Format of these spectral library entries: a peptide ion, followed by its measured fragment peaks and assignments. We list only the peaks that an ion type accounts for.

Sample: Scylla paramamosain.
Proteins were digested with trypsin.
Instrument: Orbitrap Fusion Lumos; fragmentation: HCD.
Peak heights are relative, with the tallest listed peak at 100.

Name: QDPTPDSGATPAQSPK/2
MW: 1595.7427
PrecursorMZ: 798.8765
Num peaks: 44
101.071 8 a(1)+
129.102 8 y(1)-H2O+
130.086 5 y(1)-NH3+
147.113 12 y(1)+
169.097 6 PA internal
171.113 51 PT-CO internal
181.097 11 PT-H2O internal
185.092 21 SP internal
199.107 24 PT internal
213.087 29 DP internal
216.097 20 a(2)+
226.082 31 b(2)-H2O+
226.154 10 y(2)-H2O+
227.066 13 b(2)-NH3+
244.092 24 b(2)+
244.165 35 y(2)+
282.108 6 PDS-H2O internal
296.124 8 DPT-H2O internal
297.155 28 PAQ internal
300.118 18 PDS internal
314.134 8 DPT internal
323.134 6 b(3)-H2O+
324.119 11 b(3)-NH3+
331.197 31 y(3)+
341.145 10 b(3)+
357.140 7 PDSG internal
384.187 25 PAQS internal
424.182 7 b(4)-H2O+
428.177 14 PDSGA internal
441.245 7 y(4)-H2O+
442.229 11 y(4)-NH3+
459.256 10 y(4)+
529.224 16 PDSGAT internal
530.293 6 y(5)+
578.282 5 y(12)++
609.334 10 y(6)-H2O+
627.345 100 y(6)+
728.392 22 y(7)+
856.450 20 y(9)+
943.482 34 y(10)+
1040.497 5 y(11)-H2O+
1058.510 24 y(11)+
1137.553 5 y(12)-H2O+
1155.562 35 y(12)+
Conf.: confident

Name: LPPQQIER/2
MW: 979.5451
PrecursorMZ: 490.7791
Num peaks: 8
175.119 30 y(1)+
183.149 21 a(2)+
385.711 23 y(6)++
434.237 22 y(7)++
528.276 13 y(4)-NH3+
545.303 12 y(4)+
673.363 16 y(5)+
770.414 100 y(6)+
Conf.: confident